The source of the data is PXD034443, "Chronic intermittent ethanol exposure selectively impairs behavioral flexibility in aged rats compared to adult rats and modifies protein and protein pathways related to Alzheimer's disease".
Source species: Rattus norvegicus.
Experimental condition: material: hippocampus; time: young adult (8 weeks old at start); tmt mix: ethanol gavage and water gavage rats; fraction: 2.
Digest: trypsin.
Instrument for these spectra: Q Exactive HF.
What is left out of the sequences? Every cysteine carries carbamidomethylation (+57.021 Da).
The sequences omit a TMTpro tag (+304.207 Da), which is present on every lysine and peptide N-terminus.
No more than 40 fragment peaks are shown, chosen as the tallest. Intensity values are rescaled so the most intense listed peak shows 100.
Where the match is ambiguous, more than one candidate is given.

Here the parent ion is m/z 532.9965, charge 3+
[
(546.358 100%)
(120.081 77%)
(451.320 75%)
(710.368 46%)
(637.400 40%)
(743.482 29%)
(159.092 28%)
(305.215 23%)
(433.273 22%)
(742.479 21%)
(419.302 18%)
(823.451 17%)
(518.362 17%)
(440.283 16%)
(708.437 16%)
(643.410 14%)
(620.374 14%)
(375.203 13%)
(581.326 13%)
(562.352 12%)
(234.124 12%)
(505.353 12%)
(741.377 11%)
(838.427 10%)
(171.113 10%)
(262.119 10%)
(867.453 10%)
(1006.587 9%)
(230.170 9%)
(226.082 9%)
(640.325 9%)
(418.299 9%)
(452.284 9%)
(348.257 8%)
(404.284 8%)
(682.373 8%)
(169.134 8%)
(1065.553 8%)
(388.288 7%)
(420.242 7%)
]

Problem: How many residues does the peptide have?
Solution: It has 9 residues.

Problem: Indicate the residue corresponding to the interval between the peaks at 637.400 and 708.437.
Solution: Spacing 71.037 -> alanine (A), residue mass 71.037.

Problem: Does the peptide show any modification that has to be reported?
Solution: Negative.

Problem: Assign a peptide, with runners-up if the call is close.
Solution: AGIPVFAWK, confident, 99%

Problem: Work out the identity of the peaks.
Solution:
m/z 120.08: immonium F
m/z 159.09: immonium W
m/z 171.11: GI internal
m/z 305.22: tag ion
m/z 348.26: a(1)
m/z 433.27: b(2)
m/z 451.32: y(1)
m/z 518.36: a(3)
m/z 546.36: b(3)
m/z 620.37: y(2)-NH3
m/z 637.40: y(2)
m/z 643.41: b(4)
m/z 708.44: y(3)
m/z 742.48: b(5)

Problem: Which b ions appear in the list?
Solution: b2, b3, b4 and b5.

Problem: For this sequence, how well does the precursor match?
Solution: Calculated m/z 532.9968 implies an error of -0.5 ppm.

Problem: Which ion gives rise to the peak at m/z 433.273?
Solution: The peak at m/z 433.273 is b(2): the first 2 residues (AG), charge 1+.